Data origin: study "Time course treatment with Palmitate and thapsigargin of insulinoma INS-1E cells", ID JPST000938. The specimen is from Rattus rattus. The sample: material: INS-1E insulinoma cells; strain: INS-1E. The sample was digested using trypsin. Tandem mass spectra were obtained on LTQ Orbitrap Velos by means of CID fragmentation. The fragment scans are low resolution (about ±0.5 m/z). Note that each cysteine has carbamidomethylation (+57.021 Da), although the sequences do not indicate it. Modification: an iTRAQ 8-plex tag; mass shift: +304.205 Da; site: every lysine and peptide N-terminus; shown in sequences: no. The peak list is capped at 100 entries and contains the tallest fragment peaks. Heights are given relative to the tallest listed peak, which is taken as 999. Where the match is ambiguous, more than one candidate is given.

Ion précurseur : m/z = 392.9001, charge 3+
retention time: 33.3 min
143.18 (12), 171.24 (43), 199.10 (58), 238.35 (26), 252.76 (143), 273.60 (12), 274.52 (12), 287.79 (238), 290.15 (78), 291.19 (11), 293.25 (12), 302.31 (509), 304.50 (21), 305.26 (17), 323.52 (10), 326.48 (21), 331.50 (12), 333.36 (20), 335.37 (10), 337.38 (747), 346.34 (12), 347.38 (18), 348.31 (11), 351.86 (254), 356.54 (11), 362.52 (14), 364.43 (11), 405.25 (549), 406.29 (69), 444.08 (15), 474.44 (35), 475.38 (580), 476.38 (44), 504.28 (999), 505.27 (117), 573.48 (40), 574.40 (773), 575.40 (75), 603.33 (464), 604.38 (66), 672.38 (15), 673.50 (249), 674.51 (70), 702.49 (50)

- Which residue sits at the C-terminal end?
  It is arginine (R).

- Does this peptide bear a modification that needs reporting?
  None.

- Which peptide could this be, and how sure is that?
  AVVVVDDR, very strong

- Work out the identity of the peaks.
  * 252.76 = y4^2
* 287.79 = b3^2
* 290.15 = y2
* 302.31 = y5^2
* 337.38 = b4^2
* 351.86 = y6^2
* 405.25 = y3
* 406.29 = y3 13C
* 475.38 = b2
* 476.38 = b2 13C
* 504.28 = y4
* 505.27 = y4 13C
* 574.40 = b3
* 575.40 = b3 13C
* 603.33 = y5
* 604.38 = y5 13C
* 673.50 = b4
* 674.51 = b4 13C
* 702.49 = y6

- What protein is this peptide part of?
  Paraspeckle component 1 (Pspc1, Q4KLH4, Rattus norvegicus), residues 184 to 191.